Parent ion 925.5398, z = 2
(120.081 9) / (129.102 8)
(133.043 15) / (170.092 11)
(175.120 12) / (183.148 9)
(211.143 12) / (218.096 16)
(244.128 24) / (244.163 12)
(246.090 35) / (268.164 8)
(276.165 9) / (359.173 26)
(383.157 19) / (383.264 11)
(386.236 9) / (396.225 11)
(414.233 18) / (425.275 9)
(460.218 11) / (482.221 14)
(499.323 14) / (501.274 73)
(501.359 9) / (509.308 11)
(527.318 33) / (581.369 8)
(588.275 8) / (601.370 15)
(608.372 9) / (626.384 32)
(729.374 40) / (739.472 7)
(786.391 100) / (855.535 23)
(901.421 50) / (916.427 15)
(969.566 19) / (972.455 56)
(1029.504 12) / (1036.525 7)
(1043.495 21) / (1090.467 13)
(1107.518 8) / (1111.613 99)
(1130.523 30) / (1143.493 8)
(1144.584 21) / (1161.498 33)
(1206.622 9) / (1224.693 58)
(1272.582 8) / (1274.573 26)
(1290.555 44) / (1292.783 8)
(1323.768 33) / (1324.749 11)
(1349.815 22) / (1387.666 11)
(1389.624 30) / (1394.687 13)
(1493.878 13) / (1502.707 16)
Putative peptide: SGVLGLVLPDIANPLFPK (confidence 90%)
Modifications: none
Calculated monoisotopic mass: 1849.0713 Da
Precursor mass error: -3.4 ppm
Order taken from the database: S1-V3, P9-N13, P14-F16, P17-K18
Assigned peaks: 244.163 y2; 601.370 y5; 1111.613 y10; 1224.693 y11; 1323.768 y12; 1493.878 y14; 244.128 b3; 414.233 b5; 527.318 b6; 626.384 b7; 739.472 b8; 129.102 y1-H2O; 396.225 b5-H2O; 509.308 b6-H2O; 608.372 b7-H2O; 386.236 a5; 499.323 a6; 383.264 int(VLGL); 120.081 F immonium
Probably mixed in: NMITGAAQMDGAILVC[+57.0215]SAADGPMPQTR [z=3] - 175.120 y1; 246.090 b2; 276.165 y2; 359.173 b3; 501.274 y4; 729.374 y6; 786.391 y7; 901.421 y8; 972.455 y9; 1043.495 y10; 1090.467 b11; 1130.523 y11; 1161.498 b12; 1290.555 y12; 1387.666 b14; 1389.624 y13; 1502.707 y14

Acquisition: Protein digestion was performed with trypsin. Mass spectrometer Orbitrap Exploris 480, fragmentation HCD.